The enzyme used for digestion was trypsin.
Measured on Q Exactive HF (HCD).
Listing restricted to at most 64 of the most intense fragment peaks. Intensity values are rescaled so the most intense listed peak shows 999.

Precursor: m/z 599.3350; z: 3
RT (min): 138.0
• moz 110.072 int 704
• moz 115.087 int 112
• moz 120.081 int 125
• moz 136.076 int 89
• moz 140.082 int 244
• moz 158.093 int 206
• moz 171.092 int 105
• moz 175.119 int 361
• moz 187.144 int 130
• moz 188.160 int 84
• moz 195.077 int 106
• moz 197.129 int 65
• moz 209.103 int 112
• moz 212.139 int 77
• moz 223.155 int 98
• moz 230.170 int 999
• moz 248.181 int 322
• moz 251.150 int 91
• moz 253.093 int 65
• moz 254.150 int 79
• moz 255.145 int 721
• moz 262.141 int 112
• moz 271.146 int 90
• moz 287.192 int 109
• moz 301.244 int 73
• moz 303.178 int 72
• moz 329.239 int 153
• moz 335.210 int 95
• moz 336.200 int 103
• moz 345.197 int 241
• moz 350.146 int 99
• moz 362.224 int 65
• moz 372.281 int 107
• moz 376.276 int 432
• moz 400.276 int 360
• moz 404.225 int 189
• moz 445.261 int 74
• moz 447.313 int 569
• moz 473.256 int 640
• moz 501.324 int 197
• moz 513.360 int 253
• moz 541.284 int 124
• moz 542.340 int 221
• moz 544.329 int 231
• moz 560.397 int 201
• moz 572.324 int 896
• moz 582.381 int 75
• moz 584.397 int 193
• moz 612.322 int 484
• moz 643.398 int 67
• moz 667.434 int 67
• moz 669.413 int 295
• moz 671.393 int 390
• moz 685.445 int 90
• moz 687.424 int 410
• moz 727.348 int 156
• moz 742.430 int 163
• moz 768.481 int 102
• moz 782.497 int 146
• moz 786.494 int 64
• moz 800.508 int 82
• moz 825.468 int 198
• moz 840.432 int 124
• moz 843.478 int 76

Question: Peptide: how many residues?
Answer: 14 amino acid residues.

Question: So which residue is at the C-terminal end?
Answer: That is arginine (R).

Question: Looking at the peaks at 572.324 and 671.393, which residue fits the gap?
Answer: The gap amounts to 99.069; the matching residue is valine (V) at residue mass 99.068.

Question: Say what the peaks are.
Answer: 175.119: y1 +R, 303.178: y2 +Q, 404.225: y3 +T, 541.284: y4 +H, 271.146: y4++, 612.322: y5 +A, 727.348: y6 +D, 840.432: y7 +L, 345.197: b1 +(tmt)-D, 473.256: b2 +Q, 572.324: b3 +V, 671.393: b4 +V, 742.430: b5 +A, 843.478: b6 +T, 158.093: y1-NH3, 262.141: y4-H2O++, 825.468: b6-H2O, 445.261: a2, 544.329: a3, 643.398: a4, 209.103: internal AH, 110.072: imm(H), 230.170: intact tag

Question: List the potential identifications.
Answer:
- (tmt)-DQVVATLLDAHTQR, probability 99%
Probably co-isolated: (tmt)-GLIATTVPDHLAK(tmt)/3 at m/z 598.70, with 376.276: y1, 400.276: b2, 447.313: y2, 513.360: b3, 560.397: y3, 584.397: b4, 685.445: b5, 786.494: b6